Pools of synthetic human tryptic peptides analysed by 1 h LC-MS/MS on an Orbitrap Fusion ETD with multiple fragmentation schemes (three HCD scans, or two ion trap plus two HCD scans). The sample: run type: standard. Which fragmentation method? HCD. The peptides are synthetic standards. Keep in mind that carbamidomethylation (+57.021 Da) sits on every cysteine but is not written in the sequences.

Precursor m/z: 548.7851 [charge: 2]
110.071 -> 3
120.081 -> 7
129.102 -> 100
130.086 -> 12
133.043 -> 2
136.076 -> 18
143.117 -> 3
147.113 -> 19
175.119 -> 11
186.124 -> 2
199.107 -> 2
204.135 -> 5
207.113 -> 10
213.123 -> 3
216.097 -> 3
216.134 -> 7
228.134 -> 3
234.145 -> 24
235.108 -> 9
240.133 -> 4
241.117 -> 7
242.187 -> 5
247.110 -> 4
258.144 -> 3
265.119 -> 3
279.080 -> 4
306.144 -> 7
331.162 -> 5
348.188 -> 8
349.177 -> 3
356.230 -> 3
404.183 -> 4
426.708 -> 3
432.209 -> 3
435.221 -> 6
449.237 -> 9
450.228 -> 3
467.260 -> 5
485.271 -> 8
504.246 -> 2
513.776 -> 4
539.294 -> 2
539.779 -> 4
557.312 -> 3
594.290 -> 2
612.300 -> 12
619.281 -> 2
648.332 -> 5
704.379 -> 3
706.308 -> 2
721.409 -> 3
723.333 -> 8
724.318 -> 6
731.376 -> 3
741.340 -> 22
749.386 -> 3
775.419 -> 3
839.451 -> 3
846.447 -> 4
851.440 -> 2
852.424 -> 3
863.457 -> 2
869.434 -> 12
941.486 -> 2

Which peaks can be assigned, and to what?
129.102 [y1-H2O], 130.086 [y1-NH3], 136.076 [Imm-Y], 147.113 [y1], 216.097 [int TN], 216.134 [y2-H2O], 228.134 [b3], 234.145 [y2], 240.133 [int KE-H2O], 242.187 [int LK], 247.110 [int YT-H2O], 258.144 [int KE], 265.119 [int YT], 331.162 [y3-NH3], 348.188 [y3], 356.230 [b4], 426.708 [y7-NH3++], 435.221 [y7++], 449.237 [y4], 467.260 [b5-H2O], 485.271 [b5], 539.779 [parent-H2O++], 594.290 [y5-H2O], 612.300 [y5], 648.332 [b6], 723.333 [y6-H2O], 724.318 [y6-NH3], 731.376 [b7-H2O], 741.340 [y6], 749.386 [b7], 869.434 [y7]

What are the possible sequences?
GGLKEYTNSK
P(correct): 99%
Lower-ranked matches: n/a

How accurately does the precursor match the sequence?
The deviation from the calculated m/z of 548.7853 is -0.4 ppm.

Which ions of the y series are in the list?
y1, y2, y3, y4, y5, y6 and y7.

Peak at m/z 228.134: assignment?
The signal at m/z 228.134 corresponds to b3, namely the first 3 residues (GGL), charge 1+.